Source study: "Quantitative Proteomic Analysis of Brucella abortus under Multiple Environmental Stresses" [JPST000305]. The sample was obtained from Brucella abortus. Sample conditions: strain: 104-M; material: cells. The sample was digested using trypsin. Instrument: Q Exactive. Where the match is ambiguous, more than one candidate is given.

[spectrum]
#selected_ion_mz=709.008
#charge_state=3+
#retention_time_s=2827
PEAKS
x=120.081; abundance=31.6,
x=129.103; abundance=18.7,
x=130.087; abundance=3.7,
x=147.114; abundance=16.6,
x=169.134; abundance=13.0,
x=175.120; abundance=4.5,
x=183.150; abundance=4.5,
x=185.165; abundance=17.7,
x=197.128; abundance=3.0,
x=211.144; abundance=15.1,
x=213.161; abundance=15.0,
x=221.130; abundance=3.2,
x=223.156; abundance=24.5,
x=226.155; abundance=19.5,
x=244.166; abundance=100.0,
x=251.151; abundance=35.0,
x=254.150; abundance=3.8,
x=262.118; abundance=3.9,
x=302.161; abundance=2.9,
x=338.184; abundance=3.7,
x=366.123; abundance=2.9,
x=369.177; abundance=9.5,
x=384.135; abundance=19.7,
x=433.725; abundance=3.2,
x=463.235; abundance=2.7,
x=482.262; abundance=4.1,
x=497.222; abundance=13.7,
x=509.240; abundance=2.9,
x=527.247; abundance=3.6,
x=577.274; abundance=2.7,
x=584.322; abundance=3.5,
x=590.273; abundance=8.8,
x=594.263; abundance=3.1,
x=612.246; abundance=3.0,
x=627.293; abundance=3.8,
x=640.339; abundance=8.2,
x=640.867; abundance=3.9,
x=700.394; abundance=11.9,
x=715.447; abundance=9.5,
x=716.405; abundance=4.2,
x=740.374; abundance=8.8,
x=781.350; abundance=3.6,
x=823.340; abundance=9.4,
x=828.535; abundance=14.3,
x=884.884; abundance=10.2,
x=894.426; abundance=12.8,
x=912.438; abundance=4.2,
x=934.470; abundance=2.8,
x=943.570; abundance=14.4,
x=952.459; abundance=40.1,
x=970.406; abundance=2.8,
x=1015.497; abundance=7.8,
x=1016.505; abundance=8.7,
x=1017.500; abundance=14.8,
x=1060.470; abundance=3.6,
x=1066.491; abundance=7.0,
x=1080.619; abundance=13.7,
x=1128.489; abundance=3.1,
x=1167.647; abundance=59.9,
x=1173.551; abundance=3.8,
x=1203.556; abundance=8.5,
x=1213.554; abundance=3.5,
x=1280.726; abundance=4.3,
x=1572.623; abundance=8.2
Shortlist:
- IPVGDGTNGTFNPDLHMDPK (confident, 99%)
Monoisotopic mass: 2123.9946 Da
Intensity explained: 48%
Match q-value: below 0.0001
Protein match: 3-oxoacyl-[acyl-carrier-protein] synthase 2 (fabF, Q57EQ6)
Position in protein: 52-71
Ion assignments:
147.114: y1
244.166: y2
627.293: y5
740.374: y6
952.459: y8
1066.491: y9
1213.554: y10
211.144: b2
482.262: b5
640.339: b7
912.438: b10
1173.551: b12
129.103: y1-H2O
130.087: y1-NH3
226.155: y2-H2O
894.426: b10-H2O
183.150: a2
254.150: internal PVG
369.177: internal PVGD
384.135: internal HMD
497.222: internal DLHM
527.247: internal PVGDGT
120.081: immonium F